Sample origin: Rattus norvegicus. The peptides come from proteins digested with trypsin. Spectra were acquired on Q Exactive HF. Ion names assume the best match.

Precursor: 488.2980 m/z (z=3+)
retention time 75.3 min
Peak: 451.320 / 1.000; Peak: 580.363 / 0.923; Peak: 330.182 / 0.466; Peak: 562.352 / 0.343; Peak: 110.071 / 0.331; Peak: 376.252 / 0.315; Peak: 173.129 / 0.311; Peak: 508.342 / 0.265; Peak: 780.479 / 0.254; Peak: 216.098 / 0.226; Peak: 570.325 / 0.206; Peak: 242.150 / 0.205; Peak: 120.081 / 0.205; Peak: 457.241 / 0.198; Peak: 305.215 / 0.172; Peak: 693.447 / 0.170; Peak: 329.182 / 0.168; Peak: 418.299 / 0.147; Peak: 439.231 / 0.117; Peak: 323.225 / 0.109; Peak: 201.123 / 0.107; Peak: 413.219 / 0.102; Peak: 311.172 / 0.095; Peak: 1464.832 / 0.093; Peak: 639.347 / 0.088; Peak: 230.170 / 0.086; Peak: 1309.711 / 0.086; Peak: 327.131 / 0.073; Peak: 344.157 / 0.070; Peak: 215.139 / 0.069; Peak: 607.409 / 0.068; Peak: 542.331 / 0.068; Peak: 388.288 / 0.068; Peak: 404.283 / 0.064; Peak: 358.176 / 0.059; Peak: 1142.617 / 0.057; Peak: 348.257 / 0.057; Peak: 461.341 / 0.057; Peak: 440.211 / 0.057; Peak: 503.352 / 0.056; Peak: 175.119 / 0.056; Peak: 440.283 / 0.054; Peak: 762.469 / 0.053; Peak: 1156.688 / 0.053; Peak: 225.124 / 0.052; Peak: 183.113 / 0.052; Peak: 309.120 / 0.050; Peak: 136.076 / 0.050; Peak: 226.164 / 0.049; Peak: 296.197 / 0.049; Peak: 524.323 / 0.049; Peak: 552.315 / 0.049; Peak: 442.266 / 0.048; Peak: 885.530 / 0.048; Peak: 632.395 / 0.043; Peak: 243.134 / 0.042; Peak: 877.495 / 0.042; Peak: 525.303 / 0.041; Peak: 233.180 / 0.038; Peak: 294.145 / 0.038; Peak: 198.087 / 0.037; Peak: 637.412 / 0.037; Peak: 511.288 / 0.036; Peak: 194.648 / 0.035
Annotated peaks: 451.320 is y1 +K[TMTpro], 226.164 is y1^2+, 580.363 is y2 +E, 693.447 is y3 +I, 780.479 is y4 +S, 242.150 is b2 +LQ, 329.182 is b3 +S, 457.241 is b4 +Q, 570.325 is b5 +L, 562.352 is y2-18, 762.469 is y4-18, 225.124 is b2-17, 311.172 is b3-18, 439.231 is b4-18, 440.211 is b4-17, 552.315 is b5-18, 542.331 is a5, 173.129 is internal-LS-28, 183.113 is internal-LS-18, 198.087 is internal-QS-18, 201.123 is internal-LS, 215.139 is internal-IE-28, 216.098 is internal-QS, 243.134 is internal-IE, 344.157 is internal-QSQ, 442.266 is internal-SQLL, 305.215 is tag ion
Peptide call: LQSQLLSIEK[TMTpro] [75%]; alternatively LQSQLLSLEK[TMTpro] [25%]
These differ only by I and L, which have the same mass.
Observed mass: 1461.872 Da